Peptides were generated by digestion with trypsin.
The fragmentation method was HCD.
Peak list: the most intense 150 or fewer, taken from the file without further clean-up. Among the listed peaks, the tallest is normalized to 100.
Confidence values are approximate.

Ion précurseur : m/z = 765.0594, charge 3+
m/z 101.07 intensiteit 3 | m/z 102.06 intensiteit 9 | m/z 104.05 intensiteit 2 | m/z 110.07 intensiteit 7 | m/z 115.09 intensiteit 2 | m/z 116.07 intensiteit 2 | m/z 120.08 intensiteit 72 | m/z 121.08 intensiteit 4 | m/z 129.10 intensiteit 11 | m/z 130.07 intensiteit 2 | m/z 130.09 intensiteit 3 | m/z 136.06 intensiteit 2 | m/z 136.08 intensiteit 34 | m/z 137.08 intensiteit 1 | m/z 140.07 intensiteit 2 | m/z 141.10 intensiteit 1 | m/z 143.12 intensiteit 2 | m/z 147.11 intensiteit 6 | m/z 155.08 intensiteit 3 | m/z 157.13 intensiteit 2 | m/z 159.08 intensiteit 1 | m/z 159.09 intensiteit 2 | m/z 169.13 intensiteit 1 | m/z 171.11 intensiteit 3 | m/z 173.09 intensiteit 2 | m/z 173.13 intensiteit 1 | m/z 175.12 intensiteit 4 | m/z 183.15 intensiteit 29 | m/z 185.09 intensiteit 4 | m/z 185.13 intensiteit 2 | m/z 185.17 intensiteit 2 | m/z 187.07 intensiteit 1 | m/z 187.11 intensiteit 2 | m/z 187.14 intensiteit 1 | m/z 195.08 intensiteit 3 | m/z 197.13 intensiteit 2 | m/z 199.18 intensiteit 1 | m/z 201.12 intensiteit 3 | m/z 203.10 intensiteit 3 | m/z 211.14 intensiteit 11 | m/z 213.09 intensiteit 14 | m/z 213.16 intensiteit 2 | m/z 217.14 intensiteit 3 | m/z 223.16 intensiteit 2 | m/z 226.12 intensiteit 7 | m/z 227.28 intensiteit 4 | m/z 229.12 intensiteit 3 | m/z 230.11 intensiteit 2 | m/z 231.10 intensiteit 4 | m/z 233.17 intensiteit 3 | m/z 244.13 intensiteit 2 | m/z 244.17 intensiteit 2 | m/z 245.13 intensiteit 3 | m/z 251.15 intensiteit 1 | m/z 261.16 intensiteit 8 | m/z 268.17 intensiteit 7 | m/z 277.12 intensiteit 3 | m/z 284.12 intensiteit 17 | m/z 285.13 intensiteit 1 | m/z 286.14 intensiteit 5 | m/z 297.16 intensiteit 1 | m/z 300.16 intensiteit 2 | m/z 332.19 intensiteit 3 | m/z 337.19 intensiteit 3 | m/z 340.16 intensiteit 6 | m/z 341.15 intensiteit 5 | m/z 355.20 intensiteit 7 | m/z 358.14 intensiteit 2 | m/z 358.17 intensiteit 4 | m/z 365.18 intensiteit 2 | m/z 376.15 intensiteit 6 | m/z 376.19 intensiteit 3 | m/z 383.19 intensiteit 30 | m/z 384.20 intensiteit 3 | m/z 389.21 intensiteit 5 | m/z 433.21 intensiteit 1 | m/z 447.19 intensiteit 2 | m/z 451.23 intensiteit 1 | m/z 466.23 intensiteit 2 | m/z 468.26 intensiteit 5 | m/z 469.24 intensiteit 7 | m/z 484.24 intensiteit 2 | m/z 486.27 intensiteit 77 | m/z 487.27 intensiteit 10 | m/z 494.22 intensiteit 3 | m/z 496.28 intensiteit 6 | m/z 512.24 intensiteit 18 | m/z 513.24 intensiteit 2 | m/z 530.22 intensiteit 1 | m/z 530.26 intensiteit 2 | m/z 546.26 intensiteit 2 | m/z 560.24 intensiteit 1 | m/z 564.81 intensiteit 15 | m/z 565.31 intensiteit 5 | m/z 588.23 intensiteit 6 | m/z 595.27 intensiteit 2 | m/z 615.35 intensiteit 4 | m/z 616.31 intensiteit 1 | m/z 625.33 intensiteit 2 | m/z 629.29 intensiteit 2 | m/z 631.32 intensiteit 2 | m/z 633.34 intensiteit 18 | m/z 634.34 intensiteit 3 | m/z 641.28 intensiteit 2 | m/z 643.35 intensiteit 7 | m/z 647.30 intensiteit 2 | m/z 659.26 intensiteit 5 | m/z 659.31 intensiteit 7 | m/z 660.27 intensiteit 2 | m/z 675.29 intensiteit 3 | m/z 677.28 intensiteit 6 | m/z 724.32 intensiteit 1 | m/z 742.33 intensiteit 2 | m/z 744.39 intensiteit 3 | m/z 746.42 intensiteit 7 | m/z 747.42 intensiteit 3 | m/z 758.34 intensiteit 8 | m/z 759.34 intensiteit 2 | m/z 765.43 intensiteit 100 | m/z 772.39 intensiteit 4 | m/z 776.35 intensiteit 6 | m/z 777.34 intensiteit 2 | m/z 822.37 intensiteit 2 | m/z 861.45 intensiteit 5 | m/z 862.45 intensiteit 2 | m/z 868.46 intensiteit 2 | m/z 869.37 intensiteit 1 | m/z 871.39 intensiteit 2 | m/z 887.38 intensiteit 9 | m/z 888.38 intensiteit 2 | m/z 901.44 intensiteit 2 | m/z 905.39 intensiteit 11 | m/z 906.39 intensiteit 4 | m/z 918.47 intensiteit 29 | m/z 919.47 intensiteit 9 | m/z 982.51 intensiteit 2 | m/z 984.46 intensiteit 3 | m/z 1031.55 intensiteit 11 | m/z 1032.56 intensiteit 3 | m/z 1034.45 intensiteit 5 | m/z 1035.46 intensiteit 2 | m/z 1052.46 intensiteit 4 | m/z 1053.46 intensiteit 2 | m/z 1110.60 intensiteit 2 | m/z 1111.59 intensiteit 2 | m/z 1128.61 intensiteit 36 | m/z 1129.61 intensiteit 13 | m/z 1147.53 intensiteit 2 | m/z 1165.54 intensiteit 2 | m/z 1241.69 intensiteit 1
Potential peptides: {"ETYPDAVEFLPLGDLFPGANK": "90%"}
Modifications: none
Molecular formula: C107H157N23O33
Calculated monoisotopic mass: 2292.1314 Da
Mass error: +10.9 ppm
Intensity explained: 74%
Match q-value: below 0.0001
Neutral mass: 2292.156 Da
Annotation: 102.06 -> a1+ | 120.08 -> imm. F | 121.08 -> imm. F iso1 | 129.10 -> y1-H2O+ | 130.09 -> y1-NH3+ | 136.08 -> imm. Y | 137.08 -> imm. Y iso1 | 143.12 -> internal AV-CO | 147.11 -> y1+ | 155.08 -> internal PG | 159.08 -> internal DA-CO | 171.11 -> internal AV | 183.15 -> internal LP-CO | 187.07 -> internal DA | 201.12 -> internal VE-CO | 203.10 -> a2+ | 211.14 -> internal LP | 213.09 -> b2-H2O+ | 226.12 -> internal PGA | 229.12 -> internal VE | 231.10 -> b2+ | 244.13 -> y2-NH3+ | 245.13 -> internal FP | 261.16 -> y2+ | 268.17 -> internal PLG | 277.12 -> internal EF | 284.12 -> internal PDA | 285.13 -> internal PDA iso1 | 286.14 -> internal DAV | 300.16 -> internal AVE | 332.19 -> y3+ | 340.16 -> internal PGAN | 376.15 -> b3-H2O+ | 376.19 -> internal VEF | 383.19 -> internal PDAV | 384.20 -> internal PDAV iso1 | 389.21 -> y4+ | 433.21 -> internal GDLF | 447.19 -> internal YPDA | 469.24 -> y5-NH3+ | 486.27 -> y5+ | 487.27 -> y5+ iso1 | 496.28 -> internal PLGDL | 512.24 -> internal PDAVE | 513.24 -> internal PDAVE iso1 | 564.81 -> y11++ | 565.31 -> y11++ iso1 | 588.23 -> b5-H2O+ | 616.31 -> y6-NH3+ | 633.34 -> y6+ | 634.34 -> y6+ iso1 | 643.35 -> internal PLGDLF | 659.26 -> b6-H2O+ | 659.31 -> internal PDAVEF | 660.27 -> b6-H2O+ iso1 | 677.28 -> b6+ | 746.42 -> y7+ | 747.42 -> y7+ iso1 | 758.34 -> b7-H2O+ | 759.34 -> b7-H2O+ iso1 | 776.35 -> b7+ | 777.34 -> b7+ iso1 | 861.45 -> y8+ | 862.45 -> y8+ iso1 | 887.38 -> b8-H2O+ | 888.38 -> b8-H2O+ iso1 | 901.44 -> y9-NH3+ | 905.39 -> b8+ | 906.39 -> b8+ iso1 | 918.47 -> y9+ | 919.47 -> y9+ iso1 | 1031.55 -> y10+ | 1032.56 -> y10+ iso1 | 1034.45 -> b9-H2O+ | 1035.46 -> b9-H2O+ iso1 | 1052.46 -> b9+ | 1053.46 -> b9+ iso1 | 1110.60 -> y11-H2O+ | 1111.59 -> y11-NH3+ | 1128.61 -> y11+ | 1129.61 -> y11+ iso1 | 1147.53 -> b10-H2O+ | 1165.54 -> b10+ | 1241.69 -> y12+